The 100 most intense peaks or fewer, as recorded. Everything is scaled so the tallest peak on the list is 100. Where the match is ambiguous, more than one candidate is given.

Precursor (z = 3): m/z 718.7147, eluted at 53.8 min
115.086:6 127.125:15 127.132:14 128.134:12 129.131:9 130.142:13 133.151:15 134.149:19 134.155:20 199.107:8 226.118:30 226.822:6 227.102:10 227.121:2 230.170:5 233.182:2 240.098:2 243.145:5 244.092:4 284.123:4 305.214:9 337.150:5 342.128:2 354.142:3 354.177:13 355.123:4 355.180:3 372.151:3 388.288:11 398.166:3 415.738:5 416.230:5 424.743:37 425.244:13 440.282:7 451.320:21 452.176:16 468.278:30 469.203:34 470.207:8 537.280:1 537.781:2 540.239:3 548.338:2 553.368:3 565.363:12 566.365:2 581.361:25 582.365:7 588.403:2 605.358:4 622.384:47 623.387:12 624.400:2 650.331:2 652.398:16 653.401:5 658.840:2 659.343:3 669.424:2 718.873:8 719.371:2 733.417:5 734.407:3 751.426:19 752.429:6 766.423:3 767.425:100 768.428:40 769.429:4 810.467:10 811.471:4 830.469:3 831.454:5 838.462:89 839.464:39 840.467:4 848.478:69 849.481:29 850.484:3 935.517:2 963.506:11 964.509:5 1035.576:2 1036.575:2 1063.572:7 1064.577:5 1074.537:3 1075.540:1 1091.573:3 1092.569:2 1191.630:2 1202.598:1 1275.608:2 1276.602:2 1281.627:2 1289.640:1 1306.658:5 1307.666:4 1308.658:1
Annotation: 451.320 -> y1 | 565.363 -> y2 | 622.384 -> y3 | 751.426 -> y4 | 848.478 -> y5 | 424.743 -> y5²⁺ | 963.506 -> y6 | 1091.573 -> y7 | 658.840 -> y9²⁺ | 468.278 -> b1 | 581.361 -> b2 | 652.398 -> b3 | 767.425 -> b4 | 838.462 -> b5 | 935.517 -> b6 | 1063.572 -> b7 | 1191.630 -> b8 | 1306.658 -> b9 | 548.338 -> y2-NH3 | 605.358 -> y3-NH3 | 733.417 -> y4-H2O | 734.407 -> y4-NH3 | 830.469 -> y5-H2O | 831.454 -> y5-NH3 | 415.738 -> y5-H2O²⁺ | 416.230 -> y5-NH3²⁺ | 1074.537 -> y7-NH3 | 537.280 -> y7-H2O²⁺ | 1202.598 -> y8-NH3 | 650.331 -> y9-NH3²⁺ | 1289.640 -> b9-NH3 | 440.282 -> a1 | 553.368 -> a2 | 624.400 -> a3 | 810.467 -> a5 | 1035.576 -> a7 | 199.107 -> internal PE-CO | 226.118 -> internal PQ | 227.102 -> internal PE | 244.092 -> internal QD | 284.123 -> internal DAP | 342.128 -> internal DPE | 354.177 -> internal PQQ | 372.151 -> internal QQD | 398.166 -> internal PEGN | 469.203 -> internal PQQD | 305.214 -> cleaved tag | 127.125 -> reporter | 127.132 -> reporter | 128.134 -> reporter | 129.131 -> reporter | 130.142 -> reporter | 133.151 -> reporter | 134.149 -> reporter | 134.155 -> reporter | 227.121 -> internal PQ iso1 | 355.180 -> internal PQQ iso1 | 425.244 -> y5²⁺ iso1 | 470.207 -> internal PQQD iso1 | 537.781 -> y7-H2O²⁺ iso1 | 566.365 -> y2 iso1 | 582.365 -> b2 iso1 | 623.387 -> y3 iso1 | 653.401 -> b3 iso1 | 659.343 -> y9²⁺ iso1 | 752.429 -> y4 iso1 | 768.428 -> b4 iso1 | 769.429 -> b4 iso2 | 811.471 -> a5 iso1 | 839.464 -> b5 iso1 | 840.467 -> b5 iso2 | 849.481 -> y5 iso1 | 850.484 -> y5 iso2 | 964.509 -> y6 iso1 | 1036.575 -> a7 iso1 | 1064.577 -> b7 iso1 | 1075.540 -> y7-NH3 iso1 | 1092.569 -> y7 iso1 | 1307.666 -> b9 iso1 | 1308.658 -> b9 iso2
ID: (+304.21)-YLADAPQQDPEGNK(+304.21) (99%)
PTMs: a TMTpro tag on the N-terminus and a TMTpro tag on K14
Error: -1.3 ppm
Matched intensity: 92%
Backbone bonds with an ion: 13 of 13

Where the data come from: Enzyme used for proteolysis: trypsin. The instrument in this experiment was Orbitrap Fusion Lumos.